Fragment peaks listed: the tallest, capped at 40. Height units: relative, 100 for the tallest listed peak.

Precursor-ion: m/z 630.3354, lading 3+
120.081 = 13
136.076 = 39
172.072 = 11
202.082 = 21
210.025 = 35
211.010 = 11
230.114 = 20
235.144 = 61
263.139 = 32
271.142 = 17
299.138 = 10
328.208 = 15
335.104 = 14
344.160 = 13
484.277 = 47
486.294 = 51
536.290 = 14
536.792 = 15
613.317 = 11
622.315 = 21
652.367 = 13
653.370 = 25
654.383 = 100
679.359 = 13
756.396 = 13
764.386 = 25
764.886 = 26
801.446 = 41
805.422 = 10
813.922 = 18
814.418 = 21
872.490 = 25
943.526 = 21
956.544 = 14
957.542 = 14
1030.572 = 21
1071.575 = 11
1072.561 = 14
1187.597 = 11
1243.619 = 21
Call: VYVGNLGNNGNK[Label:13C(6)]TELER[Label:13C(6)]
Estimated confidence: fair, 75%
Neutral mass: 1887.984 Da
Marked peaks: 1072.561 y9, 1243.619 y11, 622.315 y11²⁺, 764.386 y14²⁺, 813.922 y15²⁺, 613.317 y11-H2O²⁺, 136.076 immonium Y, 764.886 y14²⁺ isotope, 814.418 y15²⁺ isotope

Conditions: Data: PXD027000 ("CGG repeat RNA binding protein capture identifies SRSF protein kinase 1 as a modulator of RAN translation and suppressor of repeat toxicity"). organism=Homo sapiens. Triplex SILAC HEK293T, PP7-tagged RNA baits captured with PCP-3xFLAG on M2 FLAG beads; on-bead DTT reduction and trypsin digestion; 50 cm PepMap C18 nano-LC, 180 min gradient; Orbitrap Fusion. Conditions of this sample: strain: HEK293T; material: cells; extract: FLAG pull-down of PP7-tagged RNA. Proteins were cut into peptides with trypsin. Fragment spectra were generated by HCD and measured on Orbitrap Fusion.